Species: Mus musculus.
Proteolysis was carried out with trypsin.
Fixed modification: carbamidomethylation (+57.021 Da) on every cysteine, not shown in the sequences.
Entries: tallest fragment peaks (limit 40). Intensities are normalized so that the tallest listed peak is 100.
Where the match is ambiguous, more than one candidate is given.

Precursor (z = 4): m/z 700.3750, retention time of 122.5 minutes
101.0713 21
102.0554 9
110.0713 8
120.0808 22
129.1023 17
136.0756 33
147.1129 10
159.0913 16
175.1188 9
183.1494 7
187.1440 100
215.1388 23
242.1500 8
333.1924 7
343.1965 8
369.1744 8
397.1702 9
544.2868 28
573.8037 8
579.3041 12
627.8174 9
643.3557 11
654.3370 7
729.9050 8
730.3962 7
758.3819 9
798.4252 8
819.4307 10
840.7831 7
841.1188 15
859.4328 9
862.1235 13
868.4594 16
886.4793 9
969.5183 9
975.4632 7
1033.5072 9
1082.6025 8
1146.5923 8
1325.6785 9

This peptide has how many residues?
23 residues in total.

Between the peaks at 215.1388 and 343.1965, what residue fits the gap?
Gap: 128.0577 | Match: glutamine (Q) | Residue mass: 128.0586

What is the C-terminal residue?
K = lysine.

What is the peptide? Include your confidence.
* TLQILRENLEEEAIIM[Oxidation]KDVPNWK | almost certain, 99%

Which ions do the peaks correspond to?
101.0713: imm Q, 102.0554: imm E, 129.1023: y1-H2O, 147.1129: y1, 159.0913: imm W, 187.1440: a2, 215.1388: b2, 242.1500: internal LQ, 333.1924: y2, 343.1965: b3, 544.2868: y4, 573.8037: y9 2+, 643.3557: y5, 758.3819: y6, 819.4307: y20 3+, 859.4328: y14 2+, 862.1235: y21 3+, 868.4594: y7-H2O, 886.4793: y7, 969.5183: y8-CH4SO, 1033.5072: y8, 1082.6025: y9-CH4SO, 1146.5923: y9

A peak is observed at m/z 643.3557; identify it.
The identity of the m/z 643.3557 peak is y5: the last 5 residues (VPNWK), charge 1+.

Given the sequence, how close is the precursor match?
The calculated m/z equals 700.3744; accordingly, the error equals +0.9 ppm.